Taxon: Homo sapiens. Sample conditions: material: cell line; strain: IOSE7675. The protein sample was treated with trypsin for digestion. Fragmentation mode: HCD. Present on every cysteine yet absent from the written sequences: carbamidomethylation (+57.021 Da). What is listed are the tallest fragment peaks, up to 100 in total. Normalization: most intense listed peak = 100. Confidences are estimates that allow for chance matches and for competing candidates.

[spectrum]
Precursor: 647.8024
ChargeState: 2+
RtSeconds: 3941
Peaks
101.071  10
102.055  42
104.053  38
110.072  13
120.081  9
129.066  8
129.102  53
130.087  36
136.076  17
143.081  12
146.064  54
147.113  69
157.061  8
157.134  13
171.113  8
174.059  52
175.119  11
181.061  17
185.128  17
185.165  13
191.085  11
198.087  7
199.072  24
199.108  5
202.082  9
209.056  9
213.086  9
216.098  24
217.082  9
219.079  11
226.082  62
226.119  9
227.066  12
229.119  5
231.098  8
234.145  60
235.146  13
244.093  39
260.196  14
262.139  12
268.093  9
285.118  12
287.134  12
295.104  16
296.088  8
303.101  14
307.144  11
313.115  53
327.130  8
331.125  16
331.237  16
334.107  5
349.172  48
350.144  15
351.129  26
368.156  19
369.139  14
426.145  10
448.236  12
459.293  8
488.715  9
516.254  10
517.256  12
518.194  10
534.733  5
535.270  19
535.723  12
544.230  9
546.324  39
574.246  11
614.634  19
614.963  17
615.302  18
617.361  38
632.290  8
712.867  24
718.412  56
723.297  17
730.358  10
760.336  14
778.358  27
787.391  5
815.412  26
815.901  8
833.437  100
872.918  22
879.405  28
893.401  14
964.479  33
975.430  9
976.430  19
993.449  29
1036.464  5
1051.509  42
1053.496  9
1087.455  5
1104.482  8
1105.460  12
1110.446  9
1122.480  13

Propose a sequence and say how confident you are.
ENSMDTASQAIK
Confidence in the match: 99%

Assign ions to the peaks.
101.071 (imm(Q)); 102.055 (a1); 104.053 (imm(M)); 129.102 (y1-18); 130.087 (y1-17); 147.113 (y1); 216.098 (a2); 226.082 (b2-18); 227.066 (b2-17); 244.093 (b2); 260.196 (y2); 287.134 (ASQ internal); 313.115 (b3-18); 331.125 (b3); 331.237 (y3); 334.107 (SMD internal); 459.293 (y4); 517.256 (y10-18^2); 546.324 (y5); 617.361 (y6); 718.412 (y7); 833.437 (y8); 964.479 (y9); 1051.509 (y10)

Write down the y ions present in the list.
y1, y2, y3, y4, y5, y6, y7, y8, y9 and y10.

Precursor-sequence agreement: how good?
Theory gives m/z 647.8008; the error is then +2.4 ppm.